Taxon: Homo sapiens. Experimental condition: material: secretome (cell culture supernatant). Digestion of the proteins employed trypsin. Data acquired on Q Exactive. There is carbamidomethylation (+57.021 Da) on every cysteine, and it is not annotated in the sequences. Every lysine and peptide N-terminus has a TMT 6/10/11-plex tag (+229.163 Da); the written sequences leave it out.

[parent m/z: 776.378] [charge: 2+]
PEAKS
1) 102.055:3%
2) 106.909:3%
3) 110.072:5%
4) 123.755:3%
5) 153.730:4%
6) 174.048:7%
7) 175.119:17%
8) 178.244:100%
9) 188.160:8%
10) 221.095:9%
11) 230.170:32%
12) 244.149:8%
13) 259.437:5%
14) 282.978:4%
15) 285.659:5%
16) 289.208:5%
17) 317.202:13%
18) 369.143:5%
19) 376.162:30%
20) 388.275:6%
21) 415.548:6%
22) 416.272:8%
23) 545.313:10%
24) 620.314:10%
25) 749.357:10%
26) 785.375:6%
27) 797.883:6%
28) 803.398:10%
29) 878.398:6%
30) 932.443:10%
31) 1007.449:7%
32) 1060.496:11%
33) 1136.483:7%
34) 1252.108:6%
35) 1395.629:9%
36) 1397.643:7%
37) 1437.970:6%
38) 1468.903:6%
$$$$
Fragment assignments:
175.12	y1 +R
620.31	y4 +QVW[+31.9898]
749.36	y5 +E
878.40	y6 +E
1007.45	y7 +E
1136.48	y8 +E
317.20	b1 +S
416.27	b2 +V
545.31	b3 +E
803.40	b5 +EE
932.44	b6 +E
1060.50	b7 +Q
376.16	y2-NH3
289.21	a1
388.28	a2
102.06	immonium E
230.17	cleaved tag
Candidates, best first: {"SVEEEEQVW[+31.9898]R": 0.90}
PTMs: dioxidation on W9
Calculated monoisotopic mass: 1550.7416 Da
Intensity explained: 47%
Backbone bonds with an ion: 8 of 9
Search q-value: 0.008
Measured neutral mass: 1550.741 Da
Residues the ladder does not order: V8-W9